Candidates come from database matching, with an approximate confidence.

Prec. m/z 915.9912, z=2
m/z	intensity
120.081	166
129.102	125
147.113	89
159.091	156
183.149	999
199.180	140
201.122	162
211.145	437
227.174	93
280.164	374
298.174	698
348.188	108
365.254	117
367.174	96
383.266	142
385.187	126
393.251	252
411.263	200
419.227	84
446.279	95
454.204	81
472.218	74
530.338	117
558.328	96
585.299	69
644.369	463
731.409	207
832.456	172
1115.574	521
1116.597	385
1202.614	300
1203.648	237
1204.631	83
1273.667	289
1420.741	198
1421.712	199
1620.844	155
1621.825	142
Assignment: PISLFASPWTSPTWLK, confident, 99%
Chemical formula: C90H131N19O22; Calculated monoisotopic mass: 1829.9716 Da; Precursor mass error: -2.1 ppm; Explained intensity: 79%; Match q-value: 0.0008; Protein match: Glucosylceramidase (Gba1, B2RYC9); Residues: 190-205; Organism: Rattus norvegicus
Identified fragments:
ion	m/z
a2	183.15
b3	298.17
y9	1115.57
y5	644.37
b2	211.15
b3-H2O	280.16
y10	1202.61
y11	1273.67
b4-H2O	393.25
y6	731.41
b4	411.26
y12	1420.74
y7	832.46
imm(F)	120.08
internal-IS	201.12
imm(W)	159.09
y14	1620.84
a4	383.27
internal-PWT	385.19
y1-H2O	129.10
internal-PWT-H2O	367.17
b5	558.33
y3	446.28
y1	147.11
internal-SLFA	419.23
internal-SPWT	472.22

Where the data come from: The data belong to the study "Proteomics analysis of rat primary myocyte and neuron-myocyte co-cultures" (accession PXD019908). Source species: Rattus norvegicus. The digest was prepared with trypsin. Recorded on Q Exactive.